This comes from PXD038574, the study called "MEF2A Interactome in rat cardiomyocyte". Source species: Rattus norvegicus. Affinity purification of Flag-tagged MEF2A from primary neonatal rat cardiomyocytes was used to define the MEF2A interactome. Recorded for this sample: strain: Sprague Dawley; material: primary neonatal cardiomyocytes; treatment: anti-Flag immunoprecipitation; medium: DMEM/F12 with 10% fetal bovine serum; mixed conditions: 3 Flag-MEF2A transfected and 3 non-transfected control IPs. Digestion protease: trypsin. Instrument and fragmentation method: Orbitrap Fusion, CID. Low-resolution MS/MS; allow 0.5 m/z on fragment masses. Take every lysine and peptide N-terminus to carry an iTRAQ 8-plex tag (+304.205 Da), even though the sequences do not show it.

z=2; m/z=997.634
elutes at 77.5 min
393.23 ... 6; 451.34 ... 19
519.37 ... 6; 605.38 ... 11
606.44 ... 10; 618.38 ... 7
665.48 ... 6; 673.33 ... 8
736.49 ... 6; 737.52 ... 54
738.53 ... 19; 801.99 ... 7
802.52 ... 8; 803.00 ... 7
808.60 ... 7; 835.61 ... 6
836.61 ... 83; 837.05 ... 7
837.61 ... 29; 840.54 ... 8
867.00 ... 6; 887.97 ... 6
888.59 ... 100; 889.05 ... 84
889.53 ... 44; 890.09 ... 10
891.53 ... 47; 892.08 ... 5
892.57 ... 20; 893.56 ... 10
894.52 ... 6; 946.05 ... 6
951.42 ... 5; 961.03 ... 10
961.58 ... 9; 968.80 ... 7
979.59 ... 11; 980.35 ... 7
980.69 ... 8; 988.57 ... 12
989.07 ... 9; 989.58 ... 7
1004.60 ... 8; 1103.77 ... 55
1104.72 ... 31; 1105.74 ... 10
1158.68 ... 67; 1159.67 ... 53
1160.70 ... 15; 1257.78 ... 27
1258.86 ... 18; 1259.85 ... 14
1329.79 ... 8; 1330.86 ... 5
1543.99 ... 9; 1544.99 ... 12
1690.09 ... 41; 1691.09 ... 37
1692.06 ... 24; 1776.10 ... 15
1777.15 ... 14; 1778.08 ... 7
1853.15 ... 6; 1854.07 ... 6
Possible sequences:
1) KVPAVPETLK (0.98)
Theoretical neutral mass: 1993.2704 Da | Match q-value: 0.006 | Precursor neutral mass: 1993.253 Da
Labelled peaks: 451.34: y1 | 665.48: y3 | 737.52: b1 | 738.53: b1 isotope | 808.60: a2 | 836.61: b2 | 891.53: y5 | 988.57: precursor-H2O++ | 1004.60: b4 | 1103.77: b5 | 1104.72: b5 isotope | 1158.68: y8 | 1159.67: y8 isotope | 1257.78: y9 | 1258.86: y9 isotope | 1329.79: b7 | 1330.86: b7 isotope | 1543.99: b9